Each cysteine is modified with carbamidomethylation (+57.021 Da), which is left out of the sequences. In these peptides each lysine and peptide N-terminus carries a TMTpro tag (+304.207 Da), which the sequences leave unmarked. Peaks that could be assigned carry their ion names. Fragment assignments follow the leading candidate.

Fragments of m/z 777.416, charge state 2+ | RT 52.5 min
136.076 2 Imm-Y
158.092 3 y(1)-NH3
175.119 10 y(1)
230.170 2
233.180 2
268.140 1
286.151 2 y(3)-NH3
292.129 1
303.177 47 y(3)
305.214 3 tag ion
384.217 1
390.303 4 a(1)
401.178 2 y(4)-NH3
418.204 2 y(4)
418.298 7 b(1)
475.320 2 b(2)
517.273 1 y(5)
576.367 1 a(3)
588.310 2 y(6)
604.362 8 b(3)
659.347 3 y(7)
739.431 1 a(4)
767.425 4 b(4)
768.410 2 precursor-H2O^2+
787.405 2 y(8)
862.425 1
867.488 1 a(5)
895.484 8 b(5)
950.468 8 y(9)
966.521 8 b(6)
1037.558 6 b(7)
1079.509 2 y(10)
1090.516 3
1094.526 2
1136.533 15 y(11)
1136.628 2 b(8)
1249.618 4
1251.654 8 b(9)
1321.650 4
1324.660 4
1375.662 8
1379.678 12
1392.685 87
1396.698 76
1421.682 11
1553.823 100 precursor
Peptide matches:
- LGEYQAAVDGAR - firm, 99%
Modified residues: only the fixed ones
Share of listed intensity explained: 54%
Protein: Clathrin heavy chain 1 (Cltc, P11442)
Precursor neutral mass: 1552.817 Da
Residues whose order the peaks leave open: G10-A11

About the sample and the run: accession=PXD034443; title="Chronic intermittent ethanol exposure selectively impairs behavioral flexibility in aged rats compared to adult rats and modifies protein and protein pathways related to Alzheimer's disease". Biological source: Rattus norvegicus. The sample: material: hippocampus; time: aged (70 weeks old at start); tmt mix: ethanol gavage and water gavage rats; fraction: 20. Digested with trypsin. Analysis was carried out on Q Exactive HF.